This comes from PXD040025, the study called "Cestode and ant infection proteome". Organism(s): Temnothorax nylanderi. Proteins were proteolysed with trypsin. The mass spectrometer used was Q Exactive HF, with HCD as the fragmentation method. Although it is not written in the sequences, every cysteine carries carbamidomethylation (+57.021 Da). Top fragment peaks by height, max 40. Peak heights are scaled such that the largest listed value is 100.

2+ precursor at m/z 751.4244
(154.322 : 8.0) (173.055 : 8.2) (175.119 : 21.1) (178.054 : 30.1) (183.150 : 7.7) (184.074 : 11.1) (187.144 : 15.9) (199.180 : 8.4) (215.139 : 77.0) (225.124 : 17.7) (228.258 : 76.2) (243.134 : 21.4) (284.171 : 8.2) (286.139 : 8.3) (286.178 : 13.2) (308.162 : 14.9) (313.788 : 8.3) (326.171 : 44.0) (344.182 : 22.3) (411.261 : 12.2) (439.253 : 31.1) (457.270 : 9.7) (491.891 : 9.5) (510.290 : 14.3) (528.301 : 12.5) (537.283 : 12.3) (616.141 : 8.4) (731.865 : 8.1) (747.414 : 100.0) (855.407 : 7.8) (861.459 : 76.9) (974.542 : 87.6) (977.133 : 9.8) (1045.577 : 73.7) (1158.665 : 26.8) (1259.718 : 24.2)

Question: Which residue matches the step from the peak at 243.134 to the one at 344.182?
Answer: That is a gap of 101.048, so it matches threonine (T) (residue mass 101.048).

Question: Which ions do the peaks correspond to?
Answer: 175.119: y1+ | 537.283: y4+ | 747.414: y6+ | 861.459: y7+ | 974.542: y8+ | 1045.577: y9+ | 1158.665: y10+ | 1259.718: y11+ | 243.134: b2+ | 344.182: b3+ | 457.270: b4+ | 528.301: b5+ | 225.124: b2-H2O+ | 326.171: b3-H2O+ | 439.253: b4-H2O+ | 510.290: b5-H2O+ | 215.139: a2+ | 286.178: int(TLA)

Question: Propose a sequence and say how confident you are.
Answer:
* EITLALNPLTFNR (almost certain)

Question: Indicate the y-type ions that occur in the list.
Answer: y1, y4, y6, y7, y8, y9, y10 and y11.

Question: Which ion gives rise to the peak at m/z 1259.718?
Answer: That peak, m/z 1259.718, is y11+: the last 11 residues (TLALNPLTFNR), charge 1+.

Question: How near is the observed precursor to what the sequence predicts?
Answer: theoretical_mz=751.4223; error=+2.8 ppm.

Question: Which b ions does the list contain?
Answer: b2, b3, b4 and b5.